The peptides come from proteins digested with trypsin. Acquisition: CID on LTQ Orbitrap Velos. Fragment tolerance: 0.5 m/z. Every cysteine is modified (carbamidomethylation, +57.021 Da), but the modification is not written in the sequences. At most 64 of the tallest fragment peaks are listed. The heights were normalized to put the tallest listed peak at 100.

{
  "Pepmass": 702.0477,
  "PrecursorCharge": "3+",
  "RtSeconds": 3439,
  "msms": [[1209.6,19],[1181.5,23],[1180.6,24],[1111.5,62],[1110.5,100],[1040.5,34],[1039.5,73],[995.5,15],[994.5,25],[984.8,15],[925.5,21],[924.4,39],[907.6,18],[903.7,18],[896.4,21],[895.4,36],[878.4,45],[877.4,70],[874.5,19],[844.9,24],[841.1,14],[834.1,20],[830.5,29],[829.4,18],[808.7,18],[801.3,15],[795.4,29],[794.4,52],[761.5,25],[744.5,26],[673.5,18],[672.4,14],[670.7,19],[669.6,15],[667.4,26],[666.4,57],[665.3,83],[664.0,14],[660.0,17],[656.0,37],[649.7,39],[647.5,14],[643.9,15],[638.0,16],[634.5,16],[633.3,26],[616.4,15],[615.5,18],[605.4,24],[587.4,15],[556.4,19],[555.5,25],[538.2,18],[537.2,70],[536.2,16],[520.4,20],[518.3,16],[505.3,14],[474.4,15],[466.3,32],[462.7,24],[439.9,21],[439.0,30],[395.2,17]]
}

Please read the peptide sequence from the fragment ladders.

The neutral mass calculated from the precursor m/z 702.0477 and charge 3+ is 2103.121 Da.

Reading the y ions from the C-terminus, with water plus a proton (19.018) as the start:
y? 505.3: +486.3 = an unresolved gap
y? 633.3: +128.0 = K/Q
y? 761.5: +128.2 = K/Q
y? 924.4: +162.9 = Y
y? 1039.5: +115.1 = D
y? 1110.5: +71.0 = A
y? 1209.6: +99.1 = V
Gap between the last y ion and the whole peptide (MH+): 894.5 = an unresolved gap

b ions: N-terminus first, starting mass one proton (1.007):
b? 395.2: +394.2 = an unresolved gap
b? 466.3: +71.1 = A
b? 537.2: +70.9 = A
b? 665.3: +128.1 = K/Q
b? 794.4: +129.1 = E
b? 895.4: +101.0 = T
b? 994.5: +99.1 = V
b? 1180.6: +186.1 = a mass that would fit W, or A + D, or E + G, or S + V

What the steps support is [394.2]AA(K/Q)ETVADY(K/Q)(K/Q)[486.3]; they leave the rest open.

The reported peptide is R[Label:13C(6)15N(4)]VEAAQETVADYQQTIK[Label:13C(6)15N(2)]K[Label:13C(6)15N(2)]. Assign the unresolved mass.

394.2: R[Label:13C(6)15N(4)]VE, 394.220 by calculation
486.3: TIK[Label:13C(6)15N(2)]K[Label:13C(6)15N(2)], 486.350 by calculation
Total: 2103.117 Da calculated, 2103.121 Da from the precursor.

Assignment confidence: secure, 99%
Marked peaks: 1110.5 y9; 665.3 b6; 1039.5 y8; 877.4 b8-H2O; 537.2 b5; 1111.5 y9+i; 794.4 b7; 878.4 b8-H2O+i; 924.4 y7; 656.0 y11²⁺; 895.4 b8; 1040.5 y8+i; 466.3 b4; 795.4 b7+i; 633.3 y5; 994.5 b9; 761.5 y6; 605.4 y10²⁺; 462.7 y7²⁺; 1180.6 b11; 925.5 y7+i; 896.4 b8+i; 520.4 y8²⁺; 1209.6 y10; 538.2 b5+i; 907.6 b16²⁺; 395.2 b3; 995.5 b9+i; 505.3 y4; 672.4 b12²⁺